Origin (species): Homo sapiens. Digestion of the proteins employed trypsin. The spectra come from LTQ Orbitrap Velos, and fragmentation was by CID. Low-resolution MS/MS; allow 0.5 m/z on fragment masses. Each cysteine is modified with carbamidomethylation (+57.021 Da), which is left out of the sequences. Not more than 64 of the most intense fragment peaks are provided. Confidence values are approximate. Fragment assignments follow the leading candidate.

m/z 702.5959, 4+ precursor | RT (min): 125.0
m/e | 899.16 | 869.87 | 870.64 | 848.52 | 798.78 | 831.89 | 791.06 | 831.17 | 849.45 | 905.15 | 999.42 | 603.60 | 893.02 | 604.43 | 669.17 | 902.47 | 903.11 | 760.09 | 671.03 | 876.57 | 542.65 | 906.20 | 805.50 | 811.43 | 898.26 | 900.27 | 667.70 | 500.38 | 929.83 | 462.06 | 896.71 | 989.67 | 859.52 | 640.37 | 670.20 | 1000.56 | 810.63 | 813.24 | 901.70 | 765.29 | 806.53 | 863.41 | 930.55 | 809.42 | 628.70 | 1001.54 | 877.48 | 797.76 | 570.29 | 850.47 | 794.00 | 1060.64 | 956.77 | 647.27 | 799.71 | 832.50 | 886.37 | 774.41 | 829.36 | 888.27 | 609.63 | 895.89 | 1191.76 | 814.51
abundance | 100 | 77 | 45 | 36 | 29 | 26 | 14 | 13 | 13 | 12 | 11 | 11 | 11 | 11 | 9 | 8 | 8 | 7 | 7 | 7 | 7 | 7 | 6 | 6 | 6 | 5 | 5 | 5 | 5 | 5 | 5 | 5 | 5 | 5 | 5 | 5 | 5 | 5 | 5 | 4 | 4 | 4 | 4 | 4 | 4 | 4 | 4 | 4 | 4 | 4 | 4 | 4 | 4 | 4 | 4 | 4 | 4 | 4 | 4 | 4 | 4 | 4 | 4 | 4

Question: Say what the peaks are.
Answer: 805.50 y7; 876.57 y8; 989.67 y9; 1060.64 y10; 669.17 y12++; 791.06 y14++; 848.52 y15++; 905.15 y16++; 798.78 y21+++; 831.89 y22+++; 869.87 y23+++; 899.16 y24+++; 811.43 b7; 999.42 b9; 893.02 y24-H2O+++; 877.48 y8 isotope; 1000.56 b9 isotope

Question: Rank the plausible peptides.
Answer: LSDVDR[+10.0083]DGMLDDEEFALASHLIEAK[+8.0142]
How sure: 99%

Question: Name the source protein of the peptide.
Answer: EH domain-containing protein 2 (EHD2, Q9NZN4), residues 492 to 516.

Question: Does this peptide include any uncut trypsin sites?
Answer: Zero missed sites.

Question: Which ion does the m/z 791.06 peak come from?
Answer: That's y14++ at m/z 791.06, in other words the last 14 residues (DEEFALASHLIEAK), charge 2+.

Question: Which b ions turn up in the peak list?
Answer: b7 and b9.